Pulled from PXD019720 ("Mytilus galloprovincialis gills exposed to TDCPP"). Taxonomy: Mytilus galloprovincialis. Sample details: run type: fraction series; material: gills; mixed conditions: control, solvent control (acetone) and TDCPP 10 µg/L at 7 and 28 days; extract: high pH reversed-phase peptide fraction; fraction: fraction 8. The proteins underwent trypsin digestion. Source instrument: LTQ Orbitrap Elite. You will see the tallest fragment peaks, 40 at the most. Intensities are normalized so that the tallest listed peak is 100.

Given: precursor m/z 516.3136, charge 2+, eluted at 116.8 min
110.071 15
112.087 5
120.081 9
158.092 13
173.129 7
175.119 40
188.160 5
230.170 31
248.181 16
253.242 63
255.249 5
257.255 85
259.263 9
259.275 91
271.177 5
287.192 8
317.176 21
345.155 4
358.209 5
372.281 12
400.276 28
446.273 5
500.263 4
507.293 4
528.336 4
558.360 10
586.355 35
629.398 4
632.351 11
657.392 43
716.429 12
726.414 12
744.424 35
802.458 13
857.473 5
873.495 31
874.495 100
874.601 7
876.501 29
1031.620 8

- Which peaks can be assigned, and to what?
    175.119 y1
  446.273 y4
  632.351 y5
  287.192 b1
  400.276 b2
  586.355 b3
  657.392 b4
  744.424 b5
  158.092 y1-NH3
  271.177 y2-NH3
  358.209 y3-NH3
  726.414 b5-H2O
  372.281 a2
  558.360 a3
  629.398 a4
  716.429 a5
  1031.620 p
  345.155 internal WAS
  112.087 imm R-NH3
  230.170 whole tag

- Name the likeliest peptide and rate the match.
  (tmt)-GLWASIR (99%)